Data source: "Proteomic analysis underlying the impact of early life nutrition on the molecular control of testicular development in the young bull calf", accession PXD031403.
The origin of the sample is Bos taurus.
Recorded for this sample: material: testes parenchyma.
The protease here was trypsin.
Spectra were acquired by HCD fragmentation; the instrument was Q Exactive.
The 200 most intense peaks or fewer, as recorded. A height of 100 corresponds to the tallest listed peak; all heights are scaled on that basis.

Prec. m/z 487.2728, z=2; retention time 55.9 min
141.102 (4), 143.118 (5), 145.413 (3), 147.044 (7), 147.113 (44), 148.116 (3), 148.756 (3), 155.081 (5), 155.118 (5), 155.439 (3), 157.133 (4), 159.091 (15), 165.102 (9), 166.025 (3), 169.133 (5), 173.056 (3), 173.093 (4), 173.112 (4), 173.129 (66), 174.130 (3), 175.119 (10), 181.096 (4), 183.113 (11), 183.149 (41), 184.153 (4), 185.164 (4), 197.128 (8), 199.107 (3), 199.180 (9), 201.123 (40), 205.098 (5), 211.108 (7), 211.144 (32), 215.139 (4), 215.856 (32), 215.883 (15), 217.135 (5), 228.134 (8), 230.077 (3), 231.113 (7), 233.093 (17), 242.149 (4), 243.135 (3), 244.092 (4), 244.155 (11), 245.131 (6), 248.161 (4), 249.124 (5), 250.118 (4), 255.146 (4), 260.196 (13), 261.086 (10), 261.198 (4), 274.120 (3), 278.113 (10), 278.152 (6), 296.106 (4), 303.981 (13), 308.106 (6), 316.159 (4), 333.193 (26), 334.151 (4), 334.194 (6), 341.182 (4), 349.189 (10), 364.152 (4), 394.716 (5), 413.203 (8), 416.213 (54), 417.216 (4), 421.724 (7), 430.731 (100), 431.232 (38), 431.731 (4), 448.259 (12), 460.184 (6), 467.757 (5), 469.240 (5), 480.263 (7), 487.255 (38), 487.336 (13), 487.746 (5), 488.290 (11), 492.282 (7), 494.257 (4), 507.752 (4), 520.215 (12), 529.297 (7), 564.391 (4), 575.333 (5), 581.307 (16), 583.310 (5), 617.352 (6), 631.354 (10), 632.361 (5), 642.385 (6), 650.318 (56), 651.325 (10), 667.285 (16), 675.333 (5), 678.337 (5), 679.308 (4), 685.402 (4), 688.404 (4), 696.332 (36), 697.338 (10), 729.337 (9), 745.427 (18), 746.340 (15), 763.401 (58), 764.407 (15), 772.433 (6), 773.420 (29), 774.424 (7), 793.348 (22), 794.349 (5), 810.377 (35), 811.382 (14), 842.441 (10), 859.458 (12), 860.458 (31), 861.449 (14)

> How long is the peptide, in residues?
Residue count: 9.

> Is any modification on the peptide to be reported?
No modification to report.

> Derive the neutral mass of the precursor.
Multiplying (m/z − 1.00728) by 2 gives a neutral mass of 972.531 Da.

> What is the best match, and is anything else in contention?
LPLSDVAMK 99%

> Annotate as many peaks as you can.
  147.113 y1
  148.116 y1 13C
  183.149 a2
  184.153 a2 13C
  211.144 b2
  278.152 y2
  349.189 y3
  413.203 internal PLSD
  421.724 y8-H2O++
  430.731 y8++
  431.232 y8++ 13C
  431.731 y8++ 13C2
  448.259 y4
  583.310 internal PLSDVA
  650.318 y6
  651.325 y6 13C
  763.401 y7
  764.407 y7 13C
  842.441 y8-H2O
  860.458 y8

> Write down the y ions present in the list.
y1, y2, y3, y4, y6, y7 and y8.

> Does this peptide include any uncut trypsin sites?
Count: 0.